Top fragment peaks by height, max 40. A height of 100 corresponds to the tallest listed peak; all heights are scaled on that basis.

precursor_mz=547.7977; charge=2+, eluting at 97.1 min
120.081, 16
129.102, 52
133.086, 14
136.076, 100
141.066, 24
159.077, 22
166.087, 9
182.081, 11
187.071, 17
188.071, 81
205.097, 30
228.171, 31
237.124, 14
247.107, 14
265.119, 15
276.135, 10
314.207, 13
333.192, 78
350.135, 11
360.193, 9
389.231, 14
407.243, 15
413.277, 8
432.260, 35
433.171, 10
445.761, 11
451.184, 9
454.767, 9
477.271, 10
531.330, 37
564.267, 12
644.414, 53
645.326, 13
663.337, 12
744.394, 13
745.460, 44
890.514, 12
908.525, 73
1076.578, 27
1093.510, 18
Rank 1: GEYTLVVKW
Confidence: 99%
Alternatives: none
PTMs: none
Monoisotopic mass: 1093.5808 Da
Mass error: +0.0 ppm
Share of listed intensity explained: 68%
Backbone bonds with an ion: 7 of 8
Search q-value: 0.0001
Protein's organism: Homo sapiens
Neutral mass: 1093.581 Da
Fragment annotation:
imm(Y): 136.076
a2: 159.077
b2: 187.071
y1: 205.097
int. VK: 228.171
int. YT-CO: 237.124
int. YT-H2O: 247.107
int. YT: 265.119
int. TLV: 314.207
y2: 333.192
b3: 350.135
int. TLVV: 413.277
y3: 432.260
b4-H2O: 433.171
b4: 451.184
y7²⁺: 454.767
int. YTLV: 477.271
y4: 531.330
b5: 564.267
y5: 644.414
b6-H2O: 645.326
b6: 663.337
b7-H2O: 744.394
y6: 745.460
y7: 908.525

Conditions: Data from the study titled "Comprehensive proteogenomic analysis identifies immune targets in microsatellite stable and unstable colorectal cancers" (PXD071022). The sample is from Homo sapiens. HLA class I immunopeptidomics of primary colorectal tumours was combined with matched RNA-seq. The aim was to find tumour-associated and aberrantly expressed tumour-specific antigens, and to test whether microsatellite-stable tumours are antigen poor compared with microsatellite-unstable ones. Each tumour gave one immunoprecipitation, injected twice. Sample details: material: primary tumor tissue (sigmoid colon); clinical group: colon adenocarcinoma; extract: HLA class I peptides (W6/32 immunoprecipitation). Note that the peptides were measured with no protease digestion. Source instrument: Orbitrap Ascend.